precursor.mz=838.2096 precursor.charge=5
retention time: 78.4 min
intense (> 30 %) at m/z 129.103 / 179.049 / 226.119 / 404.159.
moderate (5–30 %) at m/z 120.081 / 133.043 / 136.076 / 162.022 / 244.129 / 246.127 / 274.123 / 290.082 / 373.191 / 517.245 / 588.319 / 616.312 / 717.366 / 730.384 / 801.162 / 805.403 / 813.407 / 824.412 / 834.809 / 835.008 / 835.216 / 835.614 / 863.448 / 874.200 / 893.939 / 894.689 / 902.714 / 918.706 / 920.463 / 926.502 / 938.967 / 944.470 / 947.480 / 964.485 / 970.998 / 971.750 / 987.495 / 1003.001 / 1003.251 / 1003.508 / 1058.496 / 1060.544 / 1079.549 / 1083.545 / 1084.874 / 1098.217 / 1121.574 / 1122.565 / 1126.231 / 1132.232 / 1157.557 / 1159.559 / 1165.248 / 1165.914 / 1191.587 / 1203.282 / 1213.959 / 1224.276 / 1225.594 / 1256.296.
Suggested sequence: DKC[Carbamidomethyl]LVTSLDTATAGHGRRTQHNVSKMYTFSKIFGAEC[Carbamidomethyl] (0.90)
Modified residues: carbamidomethylation on C3 and carbamidomethylation on C37
Intensity explained: 43%
Cleavages seen: 9 of 36
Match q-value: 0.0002
Measured neutral mass: 4186.012 Da
Identified fragments: 179.049 [y1 +C[Carbamidomethyl]], 824.412 [y7], 1058.496 [y9 +FS], 1159.559 [y10 +T], 1157.557 [y31+++], 1224.276 [y33+++ +VT], 244.129 [b2 +DK], 404.159 [b3 +C[Carbamidomethyl]], 517.245 [b4 +L], 616.312 [b5 +V], 717.366 [b6 +T], 290.082 [y2-H2O], 226.119 [b2-H2O], 588.319 [a5], 834.809 [prec-NH3^5], 373.191 [internal C[Carbamidomethyl]LV], 120.081 [imm. F], 133.043 [imm. C(cam)], 136.076 [imm. Y], 835.008 [prec-NH3^5 isotope], 835.216 [prec-NH3^5 2nd isotope]

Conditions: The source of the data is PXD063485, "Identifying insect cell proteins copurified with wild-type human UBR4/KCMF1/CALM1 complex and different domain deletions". organism=Trichoplusia ni. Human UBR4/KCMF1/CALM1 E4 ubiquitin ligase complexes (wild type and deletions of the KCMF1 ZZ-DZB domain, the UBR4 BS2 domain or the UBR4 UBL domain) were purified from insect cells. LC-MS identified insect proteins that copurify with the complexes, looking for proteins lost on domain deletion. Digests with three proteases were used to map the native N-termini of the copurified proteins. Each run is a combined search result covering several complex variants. Conditions of this sample: strain: High Five cells; material: purified recombinant human UBR4/KCMF1/CALM1 complex with copurified insect proteins; extract: HisTrap affinity and size-exclusion purification. The sample was digested using Asp-N. Peptides were fragmented with HCD and the spectra were recorded on Orbitrap Exploris 480.